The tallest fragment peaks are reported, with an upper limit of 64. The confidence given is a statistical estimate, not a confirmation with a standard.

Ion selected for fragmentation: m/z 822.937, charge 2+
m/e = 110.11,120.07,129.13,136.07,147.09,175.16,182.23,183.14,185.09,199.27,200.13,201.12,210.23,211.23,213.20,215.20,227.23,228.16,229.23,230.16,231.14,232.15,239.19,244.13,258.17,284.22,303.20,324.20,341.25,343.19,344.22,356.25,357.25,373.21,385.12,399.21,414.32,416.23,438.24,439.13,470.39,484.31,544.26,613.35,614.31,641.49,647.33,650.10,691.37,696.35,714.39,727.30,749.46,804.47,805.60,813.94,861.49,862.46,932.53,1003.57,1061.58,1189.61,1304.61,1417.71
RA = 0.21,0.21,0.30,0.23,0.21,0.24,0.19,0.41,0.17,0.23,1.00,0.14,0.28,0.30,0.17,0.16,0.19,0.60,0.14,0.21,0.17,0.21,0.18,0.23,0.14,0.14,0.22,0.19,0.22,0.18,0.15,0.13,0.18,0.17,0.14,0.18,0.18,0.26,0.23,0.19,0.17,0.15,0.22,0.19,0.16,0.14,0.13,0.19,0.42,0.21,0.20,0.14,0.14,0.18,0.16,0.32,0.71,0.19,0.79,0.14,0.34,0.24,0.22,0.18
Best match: QVIDQEAGLFQLAGR 99%
PTMs: none; Calculated monoisotopic mass: 1643.8631 Da; Matched intensity: 53%; Bonds covered: 13 of 14; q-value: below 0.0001; Precursor neutral mass: 1643.859 Da; Residues whose order the peaks leave open: Q1-V2
Ions assigned: 200.13 [a2]; 932.53 [y9]; 861.49 [y8]; 228.16 [b2]; 691.37 [y6]; 1061.58 [y10]; 813.94 [prec-H2O²⁺]; 211.23 [b2-NH3]; 416.23 [y4]; 1189.61 [y11]; 175.16 [y1]; 438.24 [b4-H2O]; 303.20 [y3]; 341.25 [b3]; 544.26 [y5]; 1304.61 [y12]; 232.15 [y2]; 120.07 [immonium F]; 696.35 [b6-NH3]; 324.20 [b3-NH3]; 862.46 [y8 isotope]; 804.47 [y7]; 399.21 [y4-NH3]; 1417.71 [y13]; 215.20 [y2-NH3]

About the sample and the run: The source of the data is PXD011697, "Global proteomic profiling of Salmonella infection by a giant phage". Conditions of this sample: organism: Salmonella enterica serovar Typhimurium; material: cells; medium: M9CA medium with glucose. Digestion: trypsin. Source instrument: Orbitrap Fusion Lumos. Fragment m/z values are accurate only to about 0.5.